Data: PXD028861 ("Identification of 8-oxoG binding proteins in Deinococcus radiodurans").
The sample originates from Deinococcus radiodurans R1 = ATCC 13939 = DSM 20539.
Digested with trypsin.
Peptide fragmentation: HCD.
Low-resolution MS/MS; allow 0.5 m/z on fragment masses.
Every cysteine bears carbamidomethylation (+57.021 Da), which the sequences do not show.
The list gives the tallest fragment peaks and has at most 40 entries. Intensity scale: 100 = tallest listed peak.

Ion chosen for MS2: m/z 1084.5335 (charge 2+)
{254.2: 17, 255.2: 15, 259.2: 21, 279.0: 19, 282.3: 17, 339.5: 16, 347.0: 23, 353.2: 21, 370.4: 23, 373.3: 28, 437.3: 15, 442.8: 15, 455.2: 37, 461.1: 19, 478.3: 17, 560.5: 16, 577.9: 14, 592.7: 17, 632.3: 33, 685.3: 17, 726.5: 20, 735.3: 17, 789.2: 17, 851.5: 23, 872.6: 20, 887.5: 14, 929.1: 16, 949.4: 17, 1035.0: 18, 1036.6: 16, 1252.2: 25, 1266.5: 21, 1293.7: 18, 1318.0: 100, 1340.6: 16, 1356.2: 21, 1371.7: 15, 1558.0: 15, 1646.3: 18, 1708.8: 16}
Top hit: YGNTSAGTVPLALYEAVNDGR
Match confidence: 0.90
Also possible: none
Formula: C94H146N26O33
Protein: Beta-ketoacyl-[acyl-carrier-protein] synthase III 1 (fabH1, Q9RT23)
Protein positions: 277-297
Taxon: Deinococcus radiodurans
Observed mass: 2167.052 Da
Peak assignments:
1318.0 → y12
851.5 → b9
347.0 → y3
461.1 → y4
735.3 → b8-NH3
560.5 → y5
1036.6 → y9
1558.0 → y15-NH3